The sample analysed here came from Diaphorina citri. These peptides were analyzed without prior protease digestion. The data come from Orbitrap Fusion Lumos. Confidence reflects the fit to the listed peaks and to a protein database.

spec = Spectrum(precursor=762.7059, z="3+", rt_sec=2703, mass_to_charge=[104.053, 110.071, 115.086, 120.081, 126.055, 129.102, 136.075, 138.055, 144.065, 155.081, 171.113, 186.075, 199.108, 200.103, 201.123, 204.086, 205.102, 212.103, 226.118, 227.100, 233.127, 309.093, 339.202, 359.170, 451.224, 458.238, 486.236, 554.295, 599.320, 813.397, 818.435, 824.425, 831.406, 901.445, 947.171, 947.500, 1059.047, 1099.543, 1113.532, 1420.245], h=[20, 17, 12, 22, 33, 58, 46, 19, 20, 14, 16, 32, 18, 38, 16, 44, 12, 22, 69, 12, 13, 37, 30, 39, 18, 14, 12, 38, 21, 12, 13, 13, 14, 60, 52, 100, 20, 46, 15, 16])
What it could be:
1. MTPYPQLPQMPTPSYPFYK [0.60]
Fragment annotation: 901.445: y7, 129.102: y1-H2O, 136.075: Y immonium, 1099.543: y9, 554.295: y4, 339.202: int. PQL, 120.081: F immonium, 599.320: int. PYPQL, 104.053: M immonium, 451.224: y7++, 831.406: b7, 813.397: b7-H2O, 486.236: int. PYPQ, 205.102: a2